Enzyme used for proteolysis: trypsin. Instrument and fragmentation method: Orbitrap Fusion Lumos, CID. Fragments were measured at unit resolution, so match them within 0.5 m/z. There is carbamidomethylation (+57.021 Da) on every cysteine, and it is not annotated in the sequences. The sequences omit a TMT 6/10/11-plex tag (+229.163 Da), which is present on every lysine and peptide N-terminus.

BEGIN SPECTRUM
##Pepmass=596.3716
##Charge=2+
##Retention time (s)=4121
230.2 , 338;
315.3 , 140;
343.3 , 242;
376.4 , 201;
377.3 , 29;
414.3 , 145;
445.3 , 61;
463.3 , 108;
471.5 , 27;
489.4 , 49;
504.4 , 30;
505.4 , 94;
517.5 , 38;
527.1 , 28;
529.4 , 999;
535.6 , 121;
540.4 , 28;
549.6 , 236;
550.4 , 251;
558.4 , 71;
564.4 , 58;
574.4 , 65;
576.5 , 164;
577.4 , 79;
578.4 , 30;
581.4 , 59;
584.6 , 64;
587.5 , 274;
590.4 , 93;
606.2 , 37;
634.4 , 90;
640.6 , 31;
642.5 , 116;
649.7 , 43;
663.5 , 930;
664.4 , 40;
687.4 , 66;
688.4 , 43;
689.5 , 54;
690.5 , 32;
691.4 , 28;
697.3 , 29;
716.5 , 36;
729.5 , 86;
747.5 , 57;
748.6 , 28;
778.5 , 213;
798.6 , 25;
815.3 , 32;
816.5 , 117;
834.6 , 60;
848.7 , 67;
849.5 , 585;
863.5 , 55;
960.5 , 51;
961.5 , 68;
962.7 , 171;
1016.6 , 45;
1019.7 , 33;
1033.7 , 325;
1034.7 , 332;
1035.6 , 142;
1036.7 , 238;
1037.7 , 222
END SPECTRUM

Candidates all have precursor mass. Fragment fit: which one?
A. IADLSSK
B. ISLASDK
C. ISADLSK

Candidate A, IADLSSK. The b and y ions that match come to 12 for A, 6 for B and 8 for C.

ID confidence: very high
Matched peaks: 529.4 -> b3, 663.5 -> y4, 849.5 -> y6, 587.5 -> prec-18^2, 550.4 -> y3, 343.3 -> b1, 778.5 -> y5, 376.4 -> y1, 414.3 -> b2, 315.3 -> a1, 816.5 -> b6, 642.5 -> b4, 463.3 -> y2, 729.5 -> b5, 445.3 -> y2-18, 664.4 -> y4 isotope, 377.3 -> y1 isotope, 798.6 -> b6-18